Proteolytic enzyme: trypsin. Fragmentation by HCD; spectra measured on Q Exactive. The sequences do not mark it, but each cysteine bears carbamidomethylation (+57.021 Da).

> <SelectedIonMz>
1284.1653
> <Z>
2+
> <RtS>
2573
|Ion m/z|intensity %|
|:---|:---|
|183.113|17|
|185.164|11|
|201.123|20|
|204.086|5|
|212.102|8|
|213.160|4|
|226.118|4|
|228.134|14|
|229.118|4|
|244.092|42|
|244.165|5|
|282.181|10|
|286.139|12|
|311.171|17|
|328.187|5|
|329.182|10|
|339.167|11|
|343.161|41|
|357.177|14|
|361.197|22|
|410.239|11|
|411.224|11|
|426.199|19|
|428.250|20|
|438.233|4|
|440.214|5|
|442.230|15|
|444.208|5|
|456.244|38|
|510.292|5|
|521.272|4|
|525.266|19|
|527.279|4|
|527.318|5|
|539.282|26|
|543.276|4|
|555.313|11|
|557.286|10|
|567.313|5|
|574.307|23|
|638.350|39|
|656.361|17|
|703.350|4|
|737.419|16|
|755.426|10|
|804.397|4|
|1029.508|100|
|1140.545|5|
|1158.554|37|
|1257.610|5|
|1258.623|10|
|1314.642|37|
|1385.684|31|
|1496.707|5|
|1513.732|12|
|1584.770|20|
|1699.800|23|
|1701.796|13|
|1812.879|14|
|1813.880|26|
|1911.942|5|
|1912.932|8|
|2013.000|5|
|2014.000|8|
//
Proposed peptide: VLDGAVTVLDAQAGVEPQTENVWR (confidence 99%)
Precursor error: +5.2 ppm
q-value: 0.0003
Stretches of unproven order: V1-L2, G4-A5, P17-Q18, N21-V22, W23-R24
Fragment assignments:
1029.508  y8
244.092  int EN
343.161  int ENV
638.350  b7-H2O
456.244  b5
1158.554  y9
1314.642  y11
1385.684  y12
1813.880  y16 M+1
574.307  y4
1699.800  y15
361.197  y2
1584.770  y14
428.250  a5
201.123  int VT
656.361  b7
183.113  int VT-H2O
737.419  b8-H2O
228.134  int GAV
1812.879  y16
357.177  int LDGA
1513.732  y13
286.139  int LDG
185.164  a2
555.313  b6
329.182  int GAVT
755.426  b8
557.286  y4-NH3
1912.932  y17 M+1
2014.000  y18 M+1
328.187  b3
444.208  int TENV
1496.707  y13-NH3
1257.610  y10
1140.545  y9-H2O
1911.942  y17
2013.000  y18
527.318  a6
213.160  b2
804.397  y6
703.350  y5
226.118  int PQ
438.233  b5-H2O
229.118  int LD